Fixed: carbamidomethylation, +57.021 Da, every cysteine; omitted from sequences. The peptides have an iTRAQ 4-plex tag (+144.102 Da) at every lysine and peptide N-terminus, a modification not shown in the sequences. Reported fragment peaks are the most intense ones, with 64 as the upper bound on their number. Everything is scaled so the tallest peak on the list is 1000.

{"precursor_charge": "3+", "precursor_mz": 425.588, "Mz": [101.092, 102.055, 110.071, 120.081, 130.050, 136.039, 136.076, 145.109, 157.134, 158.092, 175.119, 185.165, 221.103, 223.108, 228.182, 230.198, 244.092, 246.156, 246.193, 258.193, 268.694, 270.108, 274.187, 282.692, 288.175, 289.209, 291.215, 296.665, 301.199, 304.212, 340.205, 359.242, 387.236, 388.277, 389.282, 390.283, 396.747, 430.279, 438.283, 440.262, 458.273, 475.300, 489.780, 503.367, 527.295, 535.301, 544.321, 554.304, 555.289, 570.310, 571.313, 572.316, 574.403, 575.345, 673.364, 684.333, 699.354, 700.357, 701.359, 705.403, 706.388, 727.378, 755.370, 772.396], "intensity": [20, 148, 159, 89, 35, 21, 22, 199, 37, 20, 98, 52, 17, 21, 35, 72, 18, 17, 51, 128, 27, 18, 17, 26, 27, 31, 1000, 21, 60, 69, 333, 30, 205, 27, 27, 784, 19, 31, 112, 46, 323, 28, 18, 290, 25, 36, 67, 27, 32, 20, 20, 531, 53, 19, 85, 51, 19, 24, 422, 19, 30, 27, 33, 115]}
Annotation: y1 291.215; y2 390.283; b4 572.316; b5 701.359; b3 458.273; y3 503.367; b2 387.236; whole tag 145.109; imm(E) 102.055; b1 258.193; b6 772.396; a5 673.364; a1 230.198; a4 544.321; y4 574.403; b5-NH3 684.333; b3-H2O 440.262; b6-NH3 755.370; b4-NH3 555.289; a3 430.279; a2 359.242; b4-H2O 554.304; int(NE) 244.092; y1-NH3 274.187
Plausible peptides: {"IEANEALVK": 0.99}
Theoretical neutral mass: 1273.7485 Da
Backbone bonds with an ion: 8 of 8
Protein's organism: Mus musculus
Order not shown by the fragments: none

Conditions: The sample was sourced from Mus musculus. Recorded for this sample: material: sperm; itraq mix: Cmtm4 knockout and wild type. Protein cleavage by trypsin. MS used: Q Exactive.